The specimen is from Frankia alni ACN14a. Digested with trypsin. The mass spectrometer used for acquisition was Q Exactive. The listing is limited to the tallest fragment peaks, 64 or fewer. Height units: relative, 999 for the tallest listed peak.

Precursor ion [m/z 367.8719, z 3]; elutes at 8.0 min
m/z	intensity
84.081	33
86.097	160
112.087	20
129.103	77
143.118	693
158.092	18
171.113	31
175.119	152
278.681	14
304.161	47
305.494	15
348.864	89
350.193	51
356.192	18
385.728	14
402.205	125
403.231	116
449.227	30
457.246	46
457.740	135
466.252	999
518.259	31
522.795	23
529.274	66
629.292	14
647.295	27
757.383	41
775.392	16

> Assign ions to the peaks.
y1 +R 175.119; y2 +E 304.161; y3 +V 403.231; y4 +D 518.259; y5 +E 647.295; y6²⁺ +R 402.205; y7²⁺ +K 466.252; y8²⁺ +I 522.795; y8³⁺ 348.864; b2 +GI 171.113; b6²⁺ 350.193; y1-NH3 158.092; y5-H2O 629.292; y7-H2O²⁺ 457.246; y7-NH3²⁺ 457.740; a2 143.118; internal KRED 529.274; imm. K-NH3 84.081; imm. L/I 86.097; imm. R-NH3 112.087

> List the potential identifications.
GIKREDVER
Estimated confidence: 99%